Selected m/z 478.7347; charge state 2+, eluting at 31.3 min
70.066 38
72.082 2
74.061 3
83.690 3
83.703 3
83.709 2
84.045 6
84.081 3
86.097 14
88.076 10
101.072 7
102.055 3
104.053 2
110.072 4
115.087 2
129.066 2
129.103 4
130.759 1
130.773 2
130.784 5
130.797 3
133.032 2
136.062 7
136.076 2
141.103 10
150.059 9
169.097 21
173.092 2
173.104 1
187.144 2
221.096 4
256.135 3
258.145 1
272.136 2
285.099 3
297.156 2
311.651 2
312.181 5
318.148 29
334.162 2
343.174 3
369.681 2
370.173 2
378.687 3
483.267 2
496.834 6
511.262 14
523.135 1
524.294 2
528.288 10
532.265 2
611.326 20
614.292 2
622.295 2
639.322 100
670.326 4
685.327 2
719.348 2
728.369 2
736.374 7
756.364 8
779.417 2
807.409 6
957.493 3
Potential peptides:
- DRAPAQPAM (0.99)
Modified residues: none | Molecular formula: C39H65N13O13S | Theoretical neutral mass: 955.4546 Da | Precursor error: +0.3 ppm | Protein match: F-box/LRR-repeat protein 18 (FBXL18, Q96ME1) | Protein positions: 433-441 | Residues the ladder does not order: D1-R2, P4-A5
Fragment annotation:
150.059,y1
221.096,y2
318.148,y3
614.292,y6
272.136,b2
343.174,b3
511.262,b5
256.135,b5++
639.322,b6
736.374,b7
807.409,b8
622.295,b6-NH3
311.651,b6-NH3++
719.348,b7-NH3
483.267,a5
611.326,a6
779.417,a8
141.103,int AP-CO
169.097,int AP
297.156,int PAQ
70.066,immonium P
84.045,immonium Q-NH3
101.072,immonium Q
104.053,immonium M

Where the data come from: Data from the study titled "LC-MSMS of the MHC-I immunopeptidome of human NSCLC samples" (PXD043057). The origin of the sample is Homo sapiens. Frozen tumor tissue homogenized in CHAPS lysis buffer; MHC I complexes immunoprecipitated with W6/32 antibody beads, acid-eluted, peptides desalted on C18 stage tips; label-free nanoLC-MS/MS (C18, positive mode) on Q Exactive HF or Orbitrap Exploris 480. Experimental condition: material: lung tumor tissue; clinical group: non-small cell lung carcinoma; extract: MHC class I immunoprecipitation (W6/32), eluted peptides. Note that the peptides were measured with no protease digestion.